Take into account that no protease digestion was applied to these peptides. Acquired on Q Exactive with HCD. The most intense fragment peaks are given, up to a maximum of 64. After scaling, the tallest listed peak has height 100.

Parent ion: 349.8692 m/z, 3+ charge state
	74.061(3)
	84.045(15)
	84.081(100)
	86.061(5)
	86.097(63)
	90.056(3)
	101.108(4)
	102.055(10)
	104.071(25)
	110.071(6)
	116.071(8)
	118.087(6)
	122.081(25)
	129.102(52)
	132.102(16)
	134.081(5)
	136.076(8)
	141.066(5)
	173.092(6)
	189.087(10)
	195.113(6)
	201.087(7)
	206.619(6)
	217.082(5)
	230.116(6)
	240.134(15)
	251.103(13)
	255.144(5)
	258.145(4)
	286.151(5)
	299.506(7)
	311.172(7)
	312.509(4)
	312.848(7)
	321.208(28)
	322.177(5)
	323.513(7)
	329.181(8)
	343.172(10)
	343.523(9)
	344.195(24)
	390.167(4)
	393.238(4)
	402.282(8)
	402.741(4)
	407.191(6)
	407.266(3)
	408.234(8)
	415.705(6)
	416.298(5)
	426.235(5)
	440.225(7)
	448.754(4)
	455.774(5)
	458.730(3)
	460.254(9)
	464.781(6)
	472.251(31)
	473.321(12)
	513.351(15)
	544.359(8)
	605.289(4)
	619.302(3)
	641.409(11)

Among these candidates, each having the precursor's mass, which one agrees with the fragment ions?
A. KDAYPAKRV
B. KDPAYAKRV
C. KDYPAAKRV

Option C. Matching b and y ions: 5 for A, 5 for B and 9 for C.

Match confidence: 0.99
Labelled peaks:
84.08,immonium K-17
101.11,a1
118.09,y1
136.08,immonium Y
321.21,y6^2+
344.20,precursor-17^3+
390.17,b3-17
402.28,y3
402.74,y7^2+
407.19,b3
460.25,y8^2+
473.32,y4
544.36,y5
641.41,y6
Likely also present: GERPPPKRL [z=3] - y1 132.10, b3 343.17, y3 416.30, b4 440.23, y4 513.35